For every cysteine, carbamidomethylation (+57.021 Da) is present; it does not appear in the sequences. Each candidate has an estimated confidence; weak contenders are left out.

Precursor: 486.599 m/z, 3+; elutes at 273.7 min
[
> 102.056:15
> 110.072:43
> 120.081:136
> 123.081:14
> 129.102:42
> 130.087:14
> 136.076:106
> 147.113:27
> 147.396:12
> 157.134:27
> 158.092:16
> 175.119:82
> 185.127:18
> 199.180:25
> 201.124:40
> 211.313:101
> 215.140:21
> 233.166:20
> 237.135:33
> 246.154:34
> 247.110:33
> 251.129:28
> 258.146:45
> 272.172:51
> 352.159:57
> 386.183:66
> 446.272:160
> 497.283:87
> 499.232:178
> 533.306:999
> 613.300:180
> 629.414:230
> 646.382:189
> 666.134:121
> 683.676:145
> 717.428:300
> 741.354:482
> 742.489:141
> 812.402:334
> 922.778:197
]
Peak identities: 175.119 [y1 +R], 446.272 [y4 +SAL], 533.306 [y5 +S], 646.382 [y6 +I], 717.428 [y7 +A], 237.135 [b2 +HV], 352.159 [b3 +D], 499.232 [b4 +F], 741.354 [b6 +LE], 812.402 [b7 +A], 158.092 [y1-NH3], 258.146 [y5-H2O 2+], 157.134 [internal-AI-CO], 185.127 [internal-AI], 201.124 [internal-IS], 102.056 [imm(E)], 110.072 [imm(H)], 120.081 [imm(F)]
Peptide call: HVDFLEAISSALR
Confidence: secure, 99%
Elemental formula: C65H104N18O20
Calculated monoisotopic mass: 1456.7674 Da
Cleavages seen: 8 of 12

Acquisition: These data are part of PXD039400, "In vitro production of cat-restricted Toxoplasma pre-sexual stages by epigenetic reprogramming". The study covers Homo sapiens and Toxoplasma gondii RH. Conditions of this sample: strain: RH AP2XII-1 mAID / AP2XI-2 mAID; material: infected human foreskin fibroblast cells; genotype: AP2XII-1 and AP2XI-2 conditional double knockdown (auxin-inducible degron); treatment: indole-3-acetic acid (AP2 depletion); time: 48 h; medium: DMEM with 10% fetal bovine serum. The sample was digested using trypsin. The instrument was Q Exactive HF.